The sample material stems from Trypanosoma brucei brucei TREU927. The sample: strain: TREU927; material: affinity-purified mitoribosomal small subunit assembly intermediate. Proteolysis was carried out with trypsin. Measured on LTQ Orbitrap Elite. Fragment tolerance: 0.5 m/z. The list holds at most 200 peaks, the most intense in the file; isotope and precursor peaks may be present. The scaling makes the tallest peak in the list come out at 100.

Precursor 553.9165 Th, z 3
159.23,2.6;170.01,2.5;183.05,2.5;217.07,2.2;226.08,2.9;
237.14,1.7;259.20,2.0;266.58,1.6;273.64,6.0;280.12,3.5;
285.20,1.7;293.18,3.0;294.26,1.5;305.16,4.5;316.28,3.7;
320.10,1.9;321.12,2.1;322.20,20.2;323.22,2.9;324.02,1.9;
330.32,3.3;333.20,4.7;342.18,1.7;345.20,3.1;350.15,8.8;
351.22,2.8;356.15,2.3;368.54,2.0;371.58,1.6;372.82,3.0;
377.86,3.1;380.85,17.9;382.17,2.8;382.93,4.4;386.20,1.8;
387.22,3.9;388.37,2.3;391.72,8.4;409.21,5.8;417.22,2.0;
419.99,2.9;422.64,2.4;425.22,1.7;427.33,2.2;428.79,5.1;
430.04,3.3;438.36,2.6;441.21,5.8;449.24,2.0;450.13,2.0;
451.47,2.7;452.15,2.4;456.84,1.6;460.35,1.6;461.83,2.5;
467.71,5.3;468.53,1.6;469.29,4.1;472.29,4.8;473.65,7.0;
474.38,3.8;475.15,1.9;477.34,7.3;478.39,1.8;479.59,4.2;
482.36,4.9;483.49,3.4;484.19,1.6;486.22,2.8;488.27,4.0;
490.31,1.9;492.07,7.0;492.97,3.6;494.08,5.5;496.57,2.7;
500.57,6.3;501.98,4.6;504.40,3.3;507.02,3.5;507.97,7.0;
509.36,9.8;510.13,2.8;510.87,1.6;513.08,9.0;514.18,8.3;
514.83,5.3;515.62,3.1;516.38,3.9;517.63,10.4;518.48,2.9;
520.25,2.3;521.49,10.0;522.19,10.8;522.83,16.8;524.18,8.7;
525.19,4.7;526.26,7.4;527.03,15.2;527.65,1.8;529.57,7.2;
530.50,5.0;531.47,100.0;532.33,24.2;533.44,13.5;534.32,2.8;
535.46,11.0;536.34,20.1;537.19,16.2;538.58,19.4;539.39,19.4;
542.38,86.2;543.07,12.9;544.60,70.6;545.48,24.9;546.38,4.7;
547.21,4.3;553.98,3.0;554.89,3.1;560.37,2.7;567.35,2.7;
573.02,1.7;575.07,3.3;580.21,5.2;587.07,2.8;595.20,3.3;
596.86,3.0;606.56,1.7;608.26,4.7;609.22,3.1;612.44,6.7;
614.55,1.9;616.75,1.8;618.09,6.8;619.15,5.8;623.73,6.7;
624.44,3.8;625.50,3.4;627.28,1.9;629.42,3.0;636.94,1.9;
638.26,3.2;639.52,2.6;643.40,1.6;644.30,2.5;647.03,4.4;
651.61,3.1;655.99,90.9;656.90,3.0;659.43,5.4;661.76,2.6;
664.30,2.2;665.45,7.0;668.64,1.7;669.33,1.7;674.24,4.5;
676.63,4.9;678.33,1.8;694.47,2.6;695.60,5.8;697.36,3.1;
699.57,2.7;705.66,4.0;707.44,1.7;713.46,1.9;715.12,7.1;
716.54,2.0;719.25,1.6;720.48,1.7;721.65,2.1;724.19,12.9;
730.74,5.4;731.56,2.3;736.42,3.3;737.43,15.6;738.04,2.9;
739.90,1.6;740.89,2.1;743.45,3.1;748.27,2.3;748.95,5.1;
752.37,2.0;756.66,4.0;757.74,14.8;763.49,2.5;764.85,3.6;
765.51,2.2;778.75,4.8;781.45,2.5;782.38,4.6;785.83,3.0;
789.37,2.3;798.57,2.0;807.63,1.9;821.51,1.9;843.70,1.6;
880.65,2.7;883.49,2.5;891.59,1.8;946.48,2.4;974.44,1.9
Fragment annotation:
| m/z | ion |
|---|---|
| 322.20 | y2 |
| 350.15 | b2 |
| 351.22 | b2+i |
| 380.85 | y6^2 |
| 655.99 | y10^2 |
| 737.43 | y11^2 |
| 946.48 | y7 |
Peptide matches:
  WYSNYWTLHSM(+15.99)R	0.99
Precursor error: -1.4 ppm
Intensity explained: 13%
Backbone bonds with an ion: 5 of 11
Source protein: Uncharacterized protein (Tb11.01.3500, Q383B7)
Position in protein: 115-126
Organism: Trypanosoma brucei
Residues whose order the peaks leave open: S3-Y5, T7-S10, M11-R12